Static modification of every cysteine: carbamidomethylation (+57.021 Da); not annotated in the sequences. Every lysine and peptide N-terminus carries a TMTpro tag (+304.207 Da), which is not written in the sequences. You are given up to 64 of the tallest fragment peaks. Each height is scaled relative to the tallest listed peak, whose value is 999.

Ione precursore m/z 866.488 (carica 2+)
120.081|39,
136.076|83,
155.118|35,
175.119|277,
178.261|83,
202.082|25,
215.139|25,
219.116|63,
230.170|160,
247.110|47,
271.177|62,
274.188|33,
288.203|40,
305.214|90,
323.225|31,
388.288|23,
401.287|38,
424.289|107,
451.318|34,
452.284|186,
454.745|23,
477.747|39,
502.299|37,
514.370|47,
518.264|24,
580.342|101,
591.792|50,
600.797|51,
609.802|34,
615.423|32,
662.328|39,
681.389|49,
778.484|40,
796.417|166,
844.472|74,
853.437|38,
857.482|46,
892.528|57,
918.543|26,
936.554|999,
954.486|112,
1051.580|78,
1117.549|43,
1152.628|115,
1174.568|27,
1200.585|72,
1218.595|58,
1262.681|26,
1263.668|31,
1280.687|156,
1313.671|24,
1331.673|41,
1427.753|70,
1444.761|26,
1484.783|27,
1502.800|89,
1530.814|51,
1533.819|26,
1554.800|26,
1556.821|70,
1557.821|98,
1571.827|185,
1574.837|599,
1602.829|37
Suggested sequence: FQTDGTYTLIIR (prob. 99%)
Modified residues: only the fixed ones | Intensity explained: 59% | Cleavages seen: 11 of 11 | Source protein: 26S proteasome non-ATPase regulatory subunit 3 (Psmd3, P14685) | Position in protein: 382-393 | Organism: Mus musculus | Order not fixed by the main ion series: none
Fragment annotation: y1 = 175.119; y2 = 288.203; y3 = 401.287; y4 = 514.370; y5 = 615.423; y6 = 778.484; y8 = 936.554; y9 = 1051.580; y10 = 1152.628; y11 = 1280.687; b1 = 452.284; b2 = 580.342; b3 = 681.389; b4 = 796.417; b5 = 853.437; b6 = 954.486; b7 = 1117.549; b8 = 1218.595; b9 = 1331.673; b10 = 1444.761; y2-NH3 = 271.177; y8-H2O = 918.543; y11-H2O = 1262.681; y11-NH3 = 1263.668; b8-H2O = 1200.585; b9-H2O = 1313.671; a1 = 424.289; precursor-H2O++ = 857.482; int(TL) = 215.139; immonium F = 120.081; immonium Y = 136.076; intact tag = 305.214

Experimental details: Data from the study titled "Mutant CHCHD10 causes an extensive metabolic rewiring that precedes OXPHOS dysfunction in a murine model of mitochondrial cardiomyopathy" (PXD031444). Origin (species): Mus musculus. Experimental condition: material: heart. Enzymatic digestion was performed using trypsin. Fragmentation: HCD; instrument: Orbitrap Fusion Lumos.